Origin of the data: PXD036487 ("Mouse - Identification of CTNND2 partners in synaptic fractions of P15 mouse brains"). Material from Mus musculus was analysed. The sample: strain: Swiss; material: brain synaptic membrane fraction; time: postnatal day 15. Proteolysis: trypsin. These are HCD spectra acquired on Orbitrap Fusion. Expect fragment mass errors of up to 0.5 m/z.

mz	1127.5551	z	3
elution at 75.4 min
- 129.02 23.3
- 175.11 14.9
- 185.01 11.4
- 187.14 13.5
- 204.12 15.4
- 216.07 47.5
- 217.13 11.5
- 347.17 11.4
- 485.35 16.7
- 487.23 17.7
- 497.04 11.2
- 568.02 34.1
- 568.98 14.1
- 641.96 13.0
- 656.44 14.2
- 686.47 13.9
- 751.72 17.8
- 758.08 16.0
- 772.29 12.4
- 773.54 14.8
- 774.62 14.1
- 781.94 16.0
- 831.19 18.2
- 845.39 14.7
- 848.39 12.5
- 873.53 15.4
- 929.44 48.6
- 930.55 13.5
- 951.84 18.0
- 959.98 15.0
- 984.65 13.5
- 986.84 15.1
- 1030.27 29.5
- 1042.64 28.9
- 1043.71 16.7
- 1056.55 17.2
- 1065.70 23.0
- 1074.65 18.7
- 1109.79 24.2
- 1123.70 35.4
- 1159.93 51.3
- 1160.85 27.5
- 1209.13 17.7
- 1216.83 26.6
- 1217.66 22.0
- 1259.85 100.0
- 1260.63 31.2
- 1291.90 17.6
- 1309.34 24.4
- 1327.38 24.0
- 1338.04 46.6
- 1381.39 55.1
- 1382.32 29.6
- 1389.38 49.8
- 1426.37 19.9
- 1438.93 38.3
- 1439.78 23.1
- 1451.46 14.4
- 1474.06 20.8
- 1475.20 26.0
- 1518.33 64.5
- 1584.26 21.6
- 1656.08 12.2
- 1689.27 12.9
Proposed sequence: SQMSADSGVSLTSASQRTDQDSVIGVSPAVMIR
Estimated confidence: 99%
Lower-ranked matches: none
Mods: none
Molecular formula: C137H234N42O53S2
Calculated mass: 3379.6348 Da
Matched intensity: 45%
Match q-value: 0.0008
Source protein: MAP kinase-activating death domain protein (Madd, Q80U28)
Location: 1156-1188
Taxon: Mus musculus
Measured neutral mass: 3379.643 Da
Residues whose order the peaks leave open: S1-Q2, S10-L11, T12-S13, Q16-V23, G25-S27, P28-I32
Ion assignments:
y1	175.11
b2	216.07
b3	347.17
b5-H2O	487.23
y6	686.47
y7 or y22+++	773.54
b9-H2O	845.39
y9	929.44
y9 13C	930.55
y18++	986.84
y19++	1030.27
y10	1042.64
y10 13C	1043.71
y20++	1065.70
y11-H2O	1123.70
y22++	1159.93
y24++	1259.85
y25++	1309.34
y26++	1338.04
y27++	1381.39
y28++	1438.93
y29++	1474.06